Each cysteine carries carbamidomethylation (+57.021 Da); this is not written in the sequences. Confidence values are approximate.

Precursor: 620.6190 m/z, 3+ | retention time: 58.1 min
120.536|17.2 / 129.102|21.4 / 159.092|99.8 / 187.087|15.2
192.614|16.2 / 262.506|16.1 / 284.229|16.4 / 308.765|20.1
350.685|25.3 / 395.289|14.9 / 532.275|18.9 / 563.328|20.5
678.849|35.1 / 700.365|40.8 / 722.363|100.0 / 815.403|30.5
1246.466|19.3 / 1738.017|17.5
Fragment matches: {"y4": 532.275, "y6 +PA": 700.365, "y6++": 350.685, "y12++": 678.849, "y13++ +S": 722.363, "y14++ +W": 815.403, "W immonium": 159.092}
Call: DDWSQGRVSEPADELR (90%)
PTMs: none; Molecular formula: C77H118N24O30; Monoisotopic mass: 1858.8446 Da; Share of listed intensity explained: 64%; Backbone bonds with an ion: 5 of 15; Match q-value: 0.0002; From protein: Nuclear pore complex protein Nup133 (LOC113492995, A0A7E5VE26); Residues: 1054-1069; Organism: Trichoplusia ni

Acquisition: Sample from Trichoplusia ni. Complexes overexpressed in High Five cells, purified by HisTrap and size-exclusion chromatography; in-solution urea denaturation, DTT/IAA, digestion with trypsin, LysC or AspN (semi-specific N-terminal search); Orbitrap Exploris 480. Conditions of this sample: strain: High Five cells; material: purified recombinant human UBR4/KCMF1/CALM1 complex with copurified insect proteins; extract: HisTrap affinity and size-exclusion purification. The digesting enzyme was Asp-N. MS instrument: Orbitrap Exploris 480 | fragmentation: HCD.